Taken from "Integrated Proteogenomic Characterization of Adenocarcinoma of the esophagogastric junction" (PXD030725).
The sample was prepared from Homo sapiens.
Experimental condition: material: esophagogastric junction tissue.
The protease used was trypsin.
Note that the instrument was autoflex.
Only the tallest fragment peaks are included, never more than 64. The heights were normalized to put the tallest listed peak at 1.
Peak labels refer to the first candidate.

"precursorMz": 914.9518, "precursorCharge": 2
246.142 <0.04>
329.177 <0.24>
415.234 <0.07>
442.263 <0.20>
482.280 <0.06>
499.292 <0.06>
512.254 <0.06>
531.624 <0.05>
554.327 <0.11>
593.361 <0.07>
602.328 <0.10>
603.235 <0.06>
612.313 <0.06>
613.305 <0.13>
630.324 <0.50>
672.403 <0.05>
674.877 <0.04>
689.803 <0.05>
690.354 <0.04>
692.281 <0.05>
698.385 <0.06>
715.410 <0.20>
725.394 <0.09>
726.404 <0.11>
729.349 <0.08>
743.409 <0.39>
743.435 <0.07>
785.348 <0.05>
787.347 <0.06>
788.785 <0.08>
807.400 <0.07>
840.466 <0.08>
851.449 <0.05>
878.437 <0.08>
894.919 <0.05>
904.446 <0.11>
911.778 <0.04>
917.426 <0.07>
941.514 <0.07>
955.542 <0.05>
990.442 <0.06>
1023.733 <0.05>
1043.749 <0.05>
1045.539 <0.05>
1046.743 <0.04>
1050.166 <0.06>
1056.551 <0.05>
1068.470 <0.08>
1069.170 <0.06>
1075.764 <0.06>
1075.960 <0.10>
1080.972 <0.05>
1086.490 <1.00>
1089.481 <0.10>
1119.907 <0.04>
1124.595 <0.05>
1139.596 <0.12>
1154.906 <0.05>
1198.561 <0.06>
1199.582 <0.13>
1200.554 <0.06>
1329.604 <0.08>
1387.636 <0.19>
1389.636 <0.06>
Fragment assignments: 512.254 y4, 785.348 y7, 1086.490 y10, 1199.582 y11, 1387.636 y13, 807.400 y15++, 329.177 b3, 442.263 b4, 499.292 b5, 630.324 b6, 743.409 b7, 840.466 b8, 1068.470 y10-H2O, 612.313 b6-H2O, 613.305 b6-NH3, 725.394 b7-H2O, 602.328 a6, 715.410 a7, 415.234 int(ILGM)
Putative peptide: SQILGMIPGFGTDFMSK, almost certain
Mass error: -0.5 ppm; Backbone bonds with an ion: 9 of 16; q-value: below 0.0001; Protein: Signal recognition particle subunit SRP54 (SRP54, P61011); Position in protein: 346-362; Termini: one end was not made by the enzyme